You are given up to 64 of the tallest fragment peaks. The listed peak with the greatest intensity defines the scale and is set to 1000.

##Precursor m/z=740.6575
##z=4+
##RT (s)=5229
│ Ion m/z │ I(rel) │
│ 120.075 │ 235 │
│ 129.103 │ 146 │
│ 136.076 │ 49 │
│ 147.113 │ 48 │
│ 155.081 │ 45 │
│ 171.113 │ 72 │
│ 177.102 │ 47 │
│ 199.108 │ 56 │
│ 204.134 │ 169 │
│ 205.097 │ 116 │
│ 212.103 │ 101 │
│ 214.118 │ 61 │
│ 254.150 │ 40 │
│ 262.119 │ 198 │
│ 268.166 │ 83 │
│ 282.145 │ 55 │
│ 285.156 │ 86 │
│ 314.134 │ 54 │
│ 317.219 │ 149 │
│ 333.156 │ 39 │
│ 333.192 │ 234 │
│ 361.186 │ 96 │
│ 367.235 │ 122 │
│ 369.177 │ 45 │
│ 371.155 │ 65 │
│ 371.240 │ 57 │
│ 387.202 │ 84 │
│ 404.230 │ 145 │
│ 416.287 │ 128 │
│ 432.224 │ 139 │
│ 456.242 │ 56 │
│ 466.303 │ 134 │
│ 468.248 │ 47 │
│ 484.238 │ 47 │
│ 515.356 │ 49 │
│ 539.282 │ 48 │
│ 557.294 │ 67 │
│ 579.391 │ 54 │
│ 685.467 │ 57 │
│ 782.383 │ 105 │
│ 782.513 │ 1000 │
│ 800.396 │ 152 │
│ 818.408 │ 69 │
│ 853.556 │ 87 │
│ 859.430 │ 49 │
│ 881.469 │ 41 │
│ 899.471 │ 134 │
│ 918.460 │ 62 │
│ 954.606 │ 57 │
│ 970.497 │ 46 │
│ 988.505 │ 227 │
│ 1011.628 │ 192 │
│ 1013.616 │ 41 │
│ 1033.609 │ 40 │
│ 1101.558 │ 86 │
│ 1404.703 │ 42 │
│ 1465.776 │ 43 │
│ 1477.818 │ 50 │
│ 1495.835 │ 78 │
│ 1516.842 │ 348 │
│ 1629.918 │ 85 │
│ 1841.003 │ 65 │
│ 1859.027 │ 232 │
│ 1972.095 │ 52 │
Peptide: FGGVAPTTSVALGTALPTDGIGTAPGLVVIGK with a sodium ion in place of a proton (+21.982 Da); the site is not settled (fairly confident, 90%)
Source protein: IPTL-CTERM protein sorting domain-containing protein (MELA_00855, A0A564ZIL9)
Location: 174-205
Measured neutral mass: 2958.601 Da
Ions assigned: 129.10 -> y1-H2O; 147.11 -> y1; 155.08 -> int PG; 171.11 -> int VA; 177.10 -> a2; 199.11 -> int PT; 204.13 -> y2; 205.10 -> b2; 214.12 -> int GGV; 262.12 -> b3; 268.17 -> int VAP; 285.16 -> int GGVA; 317.22 -> y3; 333.19 -> a4; 361.19 -> b4; 367.24 -> int PGLV; 404.23 -> a5; 416.29 -> y4; 432.22 -> b5; 466.30 -> int PGLVV; 515.36 -> y5; 557.29 -> int PTTSVA; 579.39 -> int PGLVVI; 685.47 -> y7; 782.51 -> y8; 800.40 -> b9-H2O; 818.41 -> b9; 853.56 -> y9; 899.47 -> b10-H2O; 954.61 -> y10; 970.50 -> b11-H2O; 988.51 -> b11; 1011.63 -> y11; 1516.84 -> y16; 1629.92 -> y17; 1841.00 -> y20-H2O; 1859.03 -> y20; 1972.10 -> y21

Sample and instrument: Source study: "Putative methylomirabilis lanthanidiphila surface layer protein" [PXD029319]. Taxon: Candidatus Methylomirabilis lanthanidiphila. Sample conditions: material: enriched S-layer patches from bioreactor enrichment culture; medium: nitrite mineral medium with methane; extract: S-layer enrichment (SDS boiling, ultracentrifugation). Proteins were cut into peptides with trypsin. The spectra were recorded on Q Exactive.